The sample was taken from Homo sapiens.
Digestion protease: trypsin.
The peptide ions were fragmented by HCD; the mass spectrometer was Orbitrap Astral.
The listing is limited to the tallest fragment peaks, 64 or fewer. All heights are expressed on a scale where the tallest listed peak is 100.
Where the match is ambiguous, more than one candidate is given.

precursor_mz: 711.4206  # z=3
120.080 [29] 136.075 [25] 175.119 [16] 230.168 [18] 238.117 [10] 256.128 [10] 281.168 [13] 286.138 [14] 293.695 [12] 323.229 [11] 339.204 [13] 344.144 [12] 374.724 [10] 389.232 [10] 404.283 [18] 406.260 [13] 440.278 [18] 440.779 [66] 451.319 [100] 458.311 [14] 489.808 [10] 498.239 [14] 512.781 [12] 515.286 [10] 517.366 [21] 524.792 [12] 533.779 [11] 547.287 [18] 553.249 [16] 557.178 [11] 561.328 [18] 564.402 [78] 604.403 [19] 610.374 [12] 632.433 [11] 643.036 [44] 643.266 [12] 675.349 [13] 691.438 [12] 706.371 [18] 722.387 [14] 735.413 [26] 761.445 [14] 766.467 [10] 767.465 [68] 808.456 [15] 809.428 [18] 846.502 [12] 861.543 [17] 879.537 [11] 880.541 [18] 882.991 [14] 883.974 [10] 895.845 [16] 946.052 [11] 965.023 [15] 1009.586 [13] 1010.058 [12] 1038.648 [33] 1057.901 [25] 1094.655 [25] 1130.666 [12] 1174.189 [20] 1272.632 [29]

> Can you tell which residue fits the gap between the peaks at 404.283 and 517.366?
The interval measures 113.083 and matches leucine or isoleucine (L/I), residue mass 113.084.

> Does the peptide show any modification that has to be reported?
Yes, it is modified: a TMTpro tag on the N-terminus, oxidation on M10 and a TMTpro tag on K13.

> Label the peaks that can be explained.
y1 +K(+304.21) at 451.32 | y2 +L at 564.40 | y11(2+) at 808.46 | b1 +(+304.21)-V at 404.28 | b2 +I at 517.37 | b3 +S at 604.40 | b4 +Y at 767.47 | b5 +L at 880.54 | b7 +VD at 1094.66 | y5-CH4SO at 861.54 | DLD internal at 344.14 | imm. Y at 136.08

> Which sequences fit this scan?
1. (+304.21)-VISYLVDLDM(+15.99)VLK(+304.21) | very high, 99%

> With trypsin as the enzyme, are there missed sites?
No.

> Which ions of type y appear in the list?
y1, y2 and y11.

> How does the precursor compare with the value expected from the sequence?
Calculated m/z: 711.4226; error: -2.8 ppm.